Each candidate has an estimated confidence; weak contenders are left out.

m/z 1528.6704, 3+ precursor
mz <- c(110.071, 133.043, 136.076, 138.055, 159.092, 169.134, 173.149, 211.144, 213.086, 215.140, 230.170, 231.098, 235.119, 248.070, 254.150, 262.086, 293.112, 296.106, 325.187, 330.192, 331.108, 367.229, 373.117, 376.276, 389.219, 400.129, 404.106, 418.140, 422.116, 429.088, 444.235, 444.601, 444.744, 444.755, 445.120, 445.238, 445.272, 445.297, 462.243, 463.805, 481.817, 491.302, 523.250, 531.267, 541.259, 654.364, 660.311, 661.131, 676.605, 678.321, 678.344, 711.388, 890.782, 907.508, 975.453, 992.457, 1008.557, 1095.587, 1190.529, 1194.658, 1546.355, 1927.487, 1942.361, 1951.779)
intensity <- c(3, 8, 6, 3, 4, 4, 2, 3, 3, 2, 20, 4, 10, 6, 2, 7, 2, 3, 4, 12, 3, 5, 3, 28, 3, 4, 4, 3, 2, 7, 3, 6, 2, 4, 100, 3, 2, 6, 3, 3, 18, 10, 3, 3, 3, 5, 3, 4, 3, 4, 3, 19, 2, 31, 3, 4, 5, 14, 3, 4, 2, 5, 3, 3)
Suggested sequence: HPINSEWQTDNC[Carbamidomethyl]ETC[Carbamidomethyl]TC[Carbamidomethyl]YETEISC[Carbamidomethyl]C[Carbamidomethyl]TLVSTPVGYDK[TMT6plex]
Confidence: probable, 90%
Modified residues: carbamidomethylation on C12, carbamidomethylation on C15, carbamidomethylation on C17, carbamidomethylation on C24, carbamidomethylation on C25 and a TMT 6/10/11-plex tag on K36; Intensity explained: 47%; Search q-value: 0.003; Source protein: Beta-microseminoprotein (MSMB, P08118); Residues: 46-81; Organism: Homo sapiens; Stretches of unproven order: H1-P2, I3-N4, S5-E6, W7-Q8, T9-L27, P31-V32
Assignments: y_6 (907.508); y_1 (376.276); intact tag (230.170); y_4 (711.388); y_8 (1095.587); b_3-H2O (330.192); b_2 (235.119); y_2 (491.302); imm(C(cam)) (133.043); imm(Y) (136.076); y_7 (1008.557); y_3 (654.364); int(PIN) (325.187); b_8 (992.457); y_9 (1194.658); int(C[Carbamidomethyl]TC[Carbamidomethyl]-H2O) (404.106); b_6 (678.321); imm(W) (159.092); b_6-H2O (660.311); b_10-H2O (1190.529); b_4 (462.243); b_5-H2O (531.267); b_4-H2O (444.235); int(PINSE) (541.259); imm(H) (110.071); int(C[Carbamidomethyl]TC[Carbamidomethyl]) (422.116); int(PVG) (254.150)

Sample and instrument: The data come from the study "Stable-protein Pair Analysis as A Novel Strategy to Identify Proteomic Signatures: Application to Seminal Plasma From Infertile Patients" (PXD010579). Sample source (organism): Homo sapiens. The study sought seminal plasma proteome signatures of infertile men grouped by semen parameters (normozoospermic, asthenozoospermic, oligozoospermic, azoospermic; 4 each). It used TMT 10-plex quantification in two multiplex pools, each with 8 patient samples plus a pooled internal control, and analysed stable-protein pairs. The single deposited run is one multiplexed pool mixing several patient groups. Sample conditions: material: seminal plasma. Digestion of the proteins employed trypsin. For these measurements the instrument was LTQ Orbitrap Velos and fragmentation was done by HCD.